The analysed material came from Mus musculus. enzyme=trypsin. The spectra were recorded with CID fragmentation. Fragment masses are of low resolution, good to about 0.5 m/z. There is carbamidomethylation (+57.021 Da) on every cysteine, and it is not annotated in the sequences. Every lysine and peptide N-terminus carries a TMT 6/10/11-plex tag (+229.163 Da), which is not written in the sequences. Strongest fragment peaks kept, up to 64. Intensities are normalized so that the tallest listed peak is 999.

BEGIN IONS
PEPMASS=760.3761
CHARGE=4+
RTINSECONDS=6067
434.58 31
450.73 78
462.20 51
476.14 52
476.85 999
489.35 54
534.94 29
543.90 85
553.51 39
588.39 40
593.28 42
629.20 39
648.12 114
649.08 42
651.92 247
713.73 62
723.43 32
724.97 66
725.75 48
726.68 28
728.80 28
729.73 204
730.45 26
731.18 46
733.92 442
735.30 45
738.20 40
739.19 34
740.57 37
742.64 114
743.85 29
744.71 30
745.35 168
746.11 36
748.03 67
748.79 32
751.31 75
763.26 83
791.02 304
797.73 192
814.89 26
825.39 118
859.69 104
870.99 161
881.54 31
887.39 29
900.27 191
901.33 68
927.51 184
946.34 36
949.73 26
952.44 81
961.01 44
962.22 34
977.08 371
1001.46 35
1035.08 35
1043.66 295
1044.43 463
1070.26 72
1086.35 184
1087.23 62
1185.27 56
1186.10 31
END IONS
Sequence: KYSDPGPVYDCLVWHDGETWR (prob. 0.99)
Chemical formula: C133[13C]8H202N32[15N]2O39S | Calculated mass: 3037.4798 Da | Matched intensity: 60% | Bond coverage: 10 of 20
Peak labels: 462.20 = y3 +TWR, 648.12 = y5 +GE, 763.26 = y6 +D, 900.27 = y7 +H, 1086.35 = y8 +W, 543.90 = y8++, 729.73 = y11++ +CLV, 1044.43 = y17++, 952.44 = b4, 476.85 = b4++, 651.92 = b8++, 791.02 = b10++ +YD, 870.99 = b11++ +C, 927.51 = b12++ +L, 977.08 = b13++ +V, 797.73 = b16+++ +WHD, 859.69 = b18+++ or y13-H2O++, 649.08 = y5 isotope, 901.33 = y7 isotope, 1087.23 = y8 isotope